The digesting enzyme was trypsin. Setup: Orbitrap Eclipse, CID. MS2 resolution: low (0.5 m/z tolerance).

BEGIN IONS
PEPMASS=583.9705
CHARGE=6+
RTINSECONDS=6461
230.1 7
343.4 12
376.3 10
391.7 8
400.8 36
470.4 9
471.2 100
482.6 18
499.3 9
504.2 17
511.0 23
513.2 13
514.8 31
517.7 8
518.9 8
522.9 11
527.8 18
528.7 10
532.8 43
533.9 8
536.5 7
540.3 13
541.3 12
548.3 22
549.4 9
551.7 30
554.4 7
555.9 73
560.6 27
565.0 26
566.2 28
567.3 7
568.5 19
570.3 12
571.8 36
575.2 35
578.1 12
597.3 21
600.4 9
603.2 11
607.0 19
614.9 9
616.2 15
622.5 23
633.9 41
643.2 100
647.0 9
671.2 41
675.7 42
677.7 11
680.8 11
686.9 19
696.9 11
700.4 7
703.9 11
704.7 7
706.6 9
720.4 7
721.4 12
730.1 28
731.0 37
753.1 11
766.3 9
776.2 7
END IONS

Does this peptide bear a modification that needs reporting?
Yes, specifically a TMT 6/10/11-plex tag on the N-terminus.

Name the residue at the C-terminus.
The residue is arginine (R).

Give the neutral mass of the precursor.
Subtract 1.00728 from the m/z and multiply the result by 6: 3497.779 Da.

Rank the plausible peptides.
[+229.1629]-RVEELGDLAQAHIQHLSEAAGEDDHFLIR
Reliability: 0.98

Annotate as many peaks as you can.
548.3 [y_4+] | 343.4 [y_5++] | 400.8 [y_6++] | 622.5 [y_11++] | 514.8 [b_7++] | 571.8 [b_8++] | 607.0 [b_9++] | 671.2 [b_10++] | 706.6 [b_11++] | 643.2 [b_15+++] | 597.3 [b_3-NH3+ or b_14+++] | 549.4 [y_4+ isotope]

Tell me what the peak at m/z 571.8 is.
The peak at m/z 571.8 is assigned to b_8++, which represents the first 8 residues (RVEELGDL), charge 2+.

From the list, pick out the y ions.
y4, y5, y6 and y11.

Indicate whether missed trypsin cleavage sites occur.
Count: 1. Location: after R1.

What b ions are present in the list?
b7, b8, b9, b10, b11 and b15.